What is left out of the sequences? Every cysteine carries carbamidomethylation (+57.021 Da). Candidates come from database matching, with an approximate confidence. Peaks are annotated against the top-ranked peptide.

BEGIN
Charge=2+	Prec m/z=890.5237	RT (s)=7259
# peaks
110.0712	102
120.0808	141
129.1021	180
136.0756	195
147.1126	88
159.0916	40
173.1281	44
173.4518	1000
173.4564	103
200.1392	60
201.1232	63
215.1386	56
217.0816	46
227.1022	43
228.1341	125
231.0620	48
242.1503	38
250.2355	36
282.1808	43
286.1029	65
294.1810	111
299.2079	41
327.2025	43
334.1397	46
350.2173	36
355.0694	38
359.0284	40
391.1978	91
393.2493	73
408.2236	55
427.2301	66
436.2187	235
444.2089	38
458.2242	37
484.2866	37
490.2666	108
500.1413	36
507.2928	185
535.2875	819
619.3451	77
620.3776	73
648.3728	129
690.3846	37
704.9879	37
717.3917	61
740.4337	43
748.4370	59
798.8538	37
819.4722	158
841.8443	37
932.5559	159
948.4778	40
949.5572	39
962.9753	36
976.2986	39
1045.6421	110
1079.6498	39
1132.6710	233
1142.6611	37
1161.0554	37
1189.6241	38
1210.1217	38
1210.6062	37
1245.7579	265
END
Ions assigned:
- 120.08: Imm-F
- 129.10: y_1-H2O+
- 147.11: y_1+
- 173.13: int(LS-CO)
- 200.14: int(LN-CO)
- 201.12: int(LS)
- 228.13: int(LN)
- 294.18: y_2+
- 327.20: int(LNV)
- 393.25: y_3+
- 408.22: a_4+
- 427.23: int(LAQN)
- 436.22: b_4+
- 507.29: a_5+
- 535.29: b_5+
- 620.38: y_5+
- 648.37: b_6+
- 717.39: b_7-H2O+
- 748.44: y_6+
- 819.47: y_7+
- 932.56: y_8+
- 1045.64: y_9+
- 1132.67: y_10+
- 1142.66: b_11-H2O+
- 1245.76: y_11+
Plausible peptides:
* [-17.0265]-QPLNVLSLLAQNIVFK	95%
Modifications: cyclisation to pyroglutamate on the N-terminus
Molecular formula: C84H138N20O22
Precursor error: +1.9 ppm
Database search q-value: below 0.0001
Species: Sulfurospirillum multivorans
Observed mass: 1779.033 Da

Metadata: Species listed for the study: Sulfurospirillum multivorans and Sulfurospirillum cavolei NBRC 109482. The sample: material: cells; extract: crude extract, short SDS gel cleanup. Digestion: trypsin. Precursors were fragmented using HCD; instrument: Orbitrap Fusion.